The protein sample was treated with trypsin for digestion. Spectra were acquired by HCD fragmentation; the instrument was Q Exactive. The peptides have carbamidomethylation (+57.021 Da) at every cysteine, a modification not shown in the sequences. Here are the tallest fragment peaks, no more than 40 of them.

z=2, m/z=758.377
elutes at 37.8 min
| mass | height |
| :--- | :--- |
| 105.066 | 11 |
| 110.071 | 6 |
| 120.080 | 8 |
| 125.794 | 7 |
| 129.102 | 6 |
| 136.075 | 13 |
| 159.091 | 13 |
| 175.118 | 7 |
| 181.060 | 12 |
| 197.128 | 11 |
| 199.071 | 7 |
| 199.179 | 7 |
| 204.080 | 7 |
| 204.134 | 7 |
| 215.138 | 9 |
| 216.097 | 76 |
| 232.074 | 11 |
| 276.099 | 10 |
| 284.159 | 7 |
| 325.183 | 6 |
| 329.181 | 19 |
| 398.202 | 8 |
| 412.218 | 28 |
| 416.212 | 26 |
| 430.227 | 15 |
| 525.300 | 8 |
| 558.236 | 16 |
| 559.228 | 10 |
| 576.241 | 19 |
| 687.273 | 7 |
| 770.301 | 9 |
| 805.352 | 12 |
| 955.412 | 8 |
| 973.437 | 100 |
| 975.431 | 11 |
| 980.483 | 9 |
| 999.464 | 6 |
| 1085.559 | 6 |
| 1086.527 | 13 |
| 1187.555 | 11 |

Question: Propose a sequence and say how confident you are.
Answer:
  SQLTLPATQCPDGK, very strong

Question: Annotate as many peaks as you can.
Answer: y9 (973.437); b2 (216.097); b4-H2O (412.218); y4 (416.212); y5 (576.241); b3 (329.181); y5-H2O (558.236); b4 (430.227); y10 (1086.527); y7 (805.352); int. LT-H2O (197.128); y11 (1187.555); int. LT (215.138); y4-H2O (398.202); b5-H2O (525.300); b2-NH3 (199.071); y2 (204.134); y6-NH3 (687.273); y1-H2O (129.102)

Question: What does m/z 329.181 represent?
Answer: For m/z 329.181, the assignment is b3: the first 3 residues (SQL), charge 1+.